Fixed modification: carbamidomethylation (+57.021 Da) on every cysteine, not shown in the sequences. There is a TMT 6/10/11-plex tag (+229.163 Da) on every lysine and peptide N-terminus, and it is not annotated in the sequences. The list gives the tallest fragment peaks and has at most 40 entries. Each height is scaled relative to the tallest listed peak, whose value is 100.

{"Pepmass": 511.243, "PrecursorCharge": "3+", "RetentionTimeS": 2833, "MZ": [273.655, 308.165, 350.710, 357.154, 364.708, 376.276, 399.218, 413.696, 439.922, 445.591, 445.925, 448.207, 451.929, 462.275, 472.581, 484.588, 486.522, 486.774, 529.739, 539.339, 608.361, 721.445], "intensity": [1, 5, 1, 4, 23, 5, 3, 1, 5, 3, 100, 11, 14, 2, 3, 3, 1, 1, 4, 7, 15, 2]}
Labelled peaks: 376.28 = y1, 539.34 = y2, 273.66 = b2++, 357.15 = b3++, 413.70 = b4++, 608.36 = y3-H3PO4, 721.45 = y4-H3PO4, 308.17 = b3-H3PO4++, 364.71 = b4-H3PO4++, 448.21 = b5-H3PO4++, 529.74 = b6-H3PO4++
Best hit: CRS[Phospho]LS[Phospho]YK - secure, 99%
Modifications: phosphorylation on S3 and phosphorylation on S5 | Formula: C54[13C]8H106N14[15N]2O22P2S | Monoisotopic mass: 1530.7073 Da | Cleavages seen: 5 of 6 | Protein: Uncharacterized protein (PF3D7_1117900, Q8III9) | Location: 1043-1049 | Taxon: Plasmodium falciparum | Neutral mass: 1530.707 Da | Stretches of unproven order: C1-R2

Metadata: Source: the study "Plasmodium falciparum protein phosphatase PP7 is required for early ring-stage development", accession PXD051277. The sample is from Plasmodium falciparum 3D7. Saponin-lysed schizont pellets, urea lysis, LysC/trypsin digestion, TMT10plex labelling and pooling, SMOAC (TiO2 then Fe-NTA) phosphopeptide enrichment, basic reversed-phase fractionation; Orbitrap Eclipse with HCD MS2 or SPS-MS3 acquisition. Sample details: strain: 3D7 DiCre PP7-HA:loxP; material: schizonts (saponin-lysed parasite pellet); medium: RPMI 1640 with Albumax II in human erythrocytes; extract: SMOAC phosphopeptide enrichment, basic reversed-phase fractionation; tmt channels: vehicle (DMSO) vs rapamycin-induced PP7 disruption, 5 each; fraction: fraction 4. The sample was digested using trypsin. For these measurements the instrument was Orbitrap Eclipse and fragmentation was done by CID.